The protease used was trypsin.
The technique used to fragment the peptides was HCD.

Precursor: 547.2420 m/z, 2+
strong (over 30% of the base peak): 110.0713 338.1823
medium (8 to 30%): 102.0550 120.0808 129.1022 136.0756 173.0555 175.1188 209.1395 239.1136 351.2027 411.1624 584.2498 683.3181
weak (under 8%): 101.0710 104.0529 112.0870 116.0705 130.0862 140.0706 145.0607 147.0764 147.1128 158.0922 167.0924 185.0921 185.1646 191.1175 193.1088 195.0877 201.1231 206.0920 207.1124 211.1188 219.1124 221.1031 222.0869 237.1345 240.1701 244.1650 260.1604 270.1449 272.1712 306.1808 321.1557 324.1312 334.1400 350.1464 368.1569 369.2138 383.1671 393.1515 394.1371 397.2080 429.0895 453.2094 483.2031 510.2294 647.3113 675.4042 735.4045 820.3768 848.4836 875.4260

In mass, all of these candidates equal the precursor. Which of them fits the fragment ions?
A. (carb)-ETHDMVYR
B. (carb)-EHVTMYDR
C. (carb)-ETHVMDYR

C - (carb)-ETHVMDYR. Matches among the b and y ions: 6 for A, 5 for B and 9 for C.

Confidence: 99%
Fragment assignments:
mz,ion
338.1823,y2
110.0713,imm H
683.3181,y5
175.1188,y1
584.2498,y4
209.1395,internal HV-28
136.0756,imm Y
239.1136,internal TH
102.0550,imm E
411.1624,b3
173.0555,b1
820.3768,y6
158.0922,y1-17
321.1557,y2-17
237.1345,internal HV
211.1188,internal TH-28
145.0607,a1
483.2031,internal HVMD
383.1671,a3
453.2094,y3
393.1515,b3-18
112.0870,imm R-17
510.2294,b4
104.0529,imm M
221.1031,internal TH-18